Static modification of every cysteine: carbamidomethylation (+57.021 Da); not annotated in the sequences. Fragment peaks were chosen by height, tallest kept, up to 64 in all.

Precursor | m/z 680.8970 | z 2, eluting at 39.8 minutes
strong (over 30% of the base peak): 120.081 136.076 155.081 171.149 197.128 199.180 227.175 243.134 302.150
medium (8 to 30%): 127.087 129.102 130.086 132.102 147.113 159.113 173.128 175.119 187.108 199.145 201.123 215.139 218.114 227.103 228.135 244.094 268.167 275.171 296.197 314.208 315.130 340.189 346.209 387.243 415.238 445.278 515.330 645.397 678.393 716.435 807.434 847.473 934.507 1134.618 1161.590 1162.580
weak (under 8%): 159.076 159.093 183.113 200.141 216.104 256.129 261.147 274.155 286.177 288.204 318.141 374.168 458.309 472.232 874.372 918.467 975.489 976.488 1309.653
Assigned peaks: 147.113 is y1 | 275.171 is y3 | 346.209 is y4 | 445.278 is y5 | 645.397 is y7 | 716.435 is y8 | 847.473 is y9 | 934.507 is y10 | 1134.618 is y12 | 227.175 is b2 | 314.208 is b3 | 129.102 is y1-H2O | 130.086 is y1-NH3 | 200.141 is y2-H2O | 201.123 is y2-NH3 | 415.238 is y9-H2O^2 | 296.197 is b3-H2O | 199.180 is a2 | 228.135 is internal VAG
Assignment: IISLSMASLVAGAK 99%
Modified residues: none; Elemental formula: C60H109N15O18S; Precursor mass error: -0.1 ppm; Intensity explained: 30%; Backbone bonds with an ion: 10 of 13; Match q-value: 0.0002

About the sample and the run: The digesting enzyme was trypsin. Precursors were fragmented using HCD; instrument: Q Exactive HF.